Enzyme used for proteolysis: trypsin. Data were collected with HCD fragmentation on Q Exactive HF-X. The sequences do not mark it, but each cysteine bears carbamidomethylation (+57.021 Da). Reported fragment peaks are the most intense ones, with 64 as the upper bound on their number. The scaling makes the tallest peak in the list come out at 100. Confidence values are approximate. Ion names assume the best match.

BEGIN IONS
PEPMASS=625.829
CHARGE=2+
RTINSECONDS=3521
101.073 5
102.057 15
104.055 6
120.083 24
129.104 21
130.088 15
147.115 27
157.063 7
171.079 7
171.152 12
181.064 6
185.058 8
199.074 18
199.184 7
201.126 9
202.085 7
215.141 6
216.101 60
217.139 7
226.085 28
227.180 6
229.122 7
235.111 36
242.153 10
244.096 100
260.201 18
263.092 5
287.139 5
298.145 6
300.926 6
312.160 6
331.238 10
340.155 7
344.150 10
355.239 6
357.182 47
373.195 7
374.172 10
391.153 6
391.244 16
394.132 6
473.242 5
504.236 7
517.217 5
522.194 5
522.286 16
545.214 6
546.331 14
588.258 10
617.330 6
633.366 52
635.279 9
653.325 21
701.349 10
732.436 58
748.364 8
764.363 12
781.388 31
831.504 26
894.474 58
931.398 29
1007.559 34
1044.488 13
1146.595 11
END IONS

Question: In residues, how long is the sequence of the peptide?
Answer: Length: 10 residues.

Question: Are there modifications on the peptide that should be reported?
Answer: None.

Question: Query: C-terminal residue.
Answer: Residue: lysine (K).

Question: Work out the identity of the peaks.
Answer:
  147.115 y1 +K
  260.201 y2 +I
  391.244 y3 +M
  522.286 y4 +M
  653.325 y5 +M
  781.388 y6 +Q
  894.474 y7 +L
  1007.559 y8 +I
  244.096 b2 +NE
  357.182 b3 +I
  129.104 y1-H2O
  130.088 y1-NH3
  764.363 y6-NH3
  226.085 b2-H2O
  340.155 b3-NH3
  216.101 a2
  199.184 int. IL-CO
  227.180 int. IL
  242.153 int. LQ
  263.092 int. MM
  355.239 int. ILQ
  373.195 int. LQM
  391.153 int. QMM
  394.132 int. MMM
  504.236 int. LQMM
  522.194 int. QMMM
  101.073 Q immonium
  102.057 E immonium
  104.055 M immonium

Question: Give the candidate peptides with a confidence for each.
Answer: NEILQMMMIK
Posterior probability: 99%
Competing matches: none

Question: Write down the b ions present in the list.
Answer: b2 and b3.

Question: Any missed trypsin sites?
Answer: Missed cleavages: none.